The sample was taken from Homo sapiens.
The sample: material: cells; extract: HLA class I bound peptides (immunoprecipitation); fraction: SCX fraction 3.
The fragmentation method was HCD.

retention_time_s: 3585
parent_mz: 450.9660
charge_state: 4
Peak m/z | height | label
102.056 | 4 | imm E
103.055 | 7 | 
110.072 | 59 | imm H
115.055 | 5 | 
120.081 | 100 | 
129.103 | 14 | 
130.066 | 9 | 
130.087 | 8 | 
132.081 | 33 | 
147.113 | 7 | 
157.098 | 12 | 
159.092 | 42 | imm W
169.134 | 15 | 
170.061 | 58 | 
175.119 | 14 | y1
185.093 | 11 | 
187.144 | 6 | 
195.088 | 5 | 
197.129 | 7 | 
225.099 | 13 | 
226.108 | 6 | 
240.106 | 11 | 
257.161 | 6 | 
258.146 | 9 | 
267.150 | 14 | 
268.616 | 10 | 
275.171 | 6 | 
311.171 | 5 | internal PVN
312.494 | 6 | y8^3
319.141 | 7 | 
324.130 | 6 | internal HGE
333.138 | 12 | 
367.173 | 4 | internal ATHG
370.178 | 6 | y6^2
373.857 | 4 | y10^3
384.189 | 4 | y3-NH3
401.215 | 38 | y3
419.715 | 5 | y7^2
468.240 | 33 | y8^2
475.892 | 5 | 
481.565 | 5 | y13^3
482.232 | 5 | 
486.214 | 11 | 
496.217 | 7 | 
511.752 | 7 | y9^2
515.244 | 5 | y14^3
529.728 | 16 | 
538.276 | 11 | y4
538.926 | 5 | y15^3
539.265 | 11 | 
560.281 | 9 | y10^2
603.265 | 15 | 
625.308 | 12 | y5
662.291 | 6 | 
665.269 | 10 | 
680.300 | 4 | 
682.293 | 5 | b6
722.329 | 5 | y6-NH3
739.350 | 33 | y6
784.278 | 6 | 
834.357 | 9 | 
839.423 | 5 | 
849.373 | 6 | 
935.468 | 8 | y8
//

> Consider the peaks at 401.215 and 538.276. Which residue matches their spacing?
A difference of 137.061 is observed; it matches histidine (H), residue mass 137.059.

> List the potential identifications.
WATHGEPSPVNSHPQ[+0.9840]R (99%)